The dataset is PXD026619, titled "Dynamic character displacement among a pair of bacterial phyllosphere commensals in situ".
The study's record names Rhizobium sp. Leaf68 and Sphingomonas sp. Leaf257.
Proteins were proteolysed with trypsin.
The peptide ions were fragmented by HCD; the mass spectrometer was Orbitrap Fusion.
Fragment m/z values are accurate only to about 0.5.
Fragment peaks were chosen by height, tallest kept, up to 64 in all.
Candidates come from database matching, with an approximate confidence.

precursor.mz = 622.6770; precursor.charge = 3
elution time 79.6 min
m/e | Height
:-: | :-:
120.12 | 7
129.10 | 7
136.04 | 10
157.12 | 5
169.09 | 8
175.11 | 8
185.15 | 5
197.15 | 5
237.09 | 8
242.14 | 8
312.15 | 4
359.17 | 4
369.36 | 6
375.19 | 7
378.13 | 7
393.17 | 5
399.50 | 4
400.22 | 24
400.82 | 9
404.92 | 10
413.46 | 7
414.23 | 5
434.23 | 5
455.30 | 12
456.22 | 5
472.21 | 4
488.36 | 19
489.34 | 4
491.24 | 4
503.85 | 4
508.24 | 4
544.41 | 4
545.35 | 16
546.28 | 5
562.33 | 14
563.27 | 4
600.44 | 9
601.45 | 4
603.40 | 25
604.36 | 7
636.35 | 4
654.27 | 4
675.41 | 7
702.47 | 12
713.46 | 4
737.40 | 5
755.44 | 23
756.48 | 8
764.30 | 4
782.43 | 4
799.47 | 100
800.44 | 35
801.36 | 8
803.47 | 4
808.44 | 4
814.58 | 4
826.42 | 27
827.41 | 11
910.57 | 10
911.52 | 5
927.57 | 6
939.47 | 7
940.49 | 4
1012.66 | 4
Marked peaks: 175.11 is y1 +R, 488.36 is y4 +LSI, 603.40 is y5 +D, 702.47 is y6 +V, 799.47 is y7 +P, 400.22 is y7^2, 927.57 is y8 +Q, 393.17 is b3 +TYK, 197.15 is b3^2, 654.27 is b6 +GGF, 755.44 is b7 +T, 826.42 is b8 +A, 939.47 is b9 +L, 157.12 is y1-H2O, 782.43 is y7-NH3, 910.57 is y8-NH3, 455.30 is y8-H2O^2, 636.35 is b6-H2O, 808.44 is b8-H2O, 404.92 is b8-H2O^2, 237.09 is a2, 120.12 is F immonium, 136.04 is Y immonium, 604.36 is y5 13C, 756.48 is b7 13C, 800.44 is y7 13C, 827.41 is b8 13C, 911.52 is y8-NH3 13C, 940.49 is b9 13C
Rank 1: TYKGGFTALQPVDLSIR (0.99)
Modified residues: none
Formula: C85H136N22O25
Mass error: +2.4 ppm
Explained intensity: 67%
Bond coverage: 10 of 16
Source protein: ABC transporter ATP-binding protein (N4G62_03020, A0ABU5LM39)
Neutral mass: 1865.009 Da